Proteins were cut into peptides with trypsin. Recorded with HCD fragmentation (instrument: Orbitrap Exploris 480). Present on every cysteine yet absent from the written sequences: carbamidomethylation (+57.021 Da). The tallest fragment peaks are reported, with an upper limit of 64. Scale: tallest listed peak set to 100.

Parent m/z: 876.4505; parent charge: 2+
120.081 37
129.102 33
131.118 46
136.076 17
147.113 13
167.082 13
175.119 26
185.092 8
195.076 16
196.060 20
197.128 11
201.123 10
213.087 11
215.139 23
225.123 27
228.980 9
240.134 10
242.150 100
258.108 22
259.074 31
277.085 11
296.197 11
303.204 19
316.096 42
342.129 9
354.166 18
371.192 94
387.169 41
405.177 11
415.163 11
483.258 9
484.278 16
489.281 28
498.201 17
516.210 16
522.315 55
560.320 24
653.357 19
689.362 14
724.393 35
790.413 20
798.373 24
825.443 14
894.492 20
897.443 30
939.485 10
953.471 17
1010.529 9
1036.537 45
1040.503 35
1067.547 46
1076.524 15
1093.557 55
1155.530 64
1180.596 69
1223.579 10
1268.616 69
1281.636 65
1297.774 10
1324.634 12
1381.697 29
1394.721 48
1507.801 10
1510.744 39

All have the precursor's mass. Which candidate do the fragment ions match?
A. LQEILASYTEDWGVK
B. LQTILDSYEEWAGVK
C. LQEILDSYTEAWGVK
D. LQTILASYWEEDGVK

Answer: C
b and y ions with a match: 10 for A, 6 for B, 15 for C and 4 for D.

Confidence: fairly confident
Fragment assignments: b2 at 242.15 | b3 at 371.19 | y11 at 1268.62 | y10 at 1155.53 | internal EAW at 387.17 | y13 at 1510.74 | y9 at 1040.50 | y1-H2O at 129.10 | y12 at 1381.70 | y4 at 489.28 | b2-NH3 at 225.12 | y5 at 560.32 | y7 at 790.41 | y3 at 303.20 | b3-NH3 at 354.17 | immonium Y at 136.08 | y8 at 953.47 | b4 at 484.28 | y6 at 689.36 | y1 at 147.11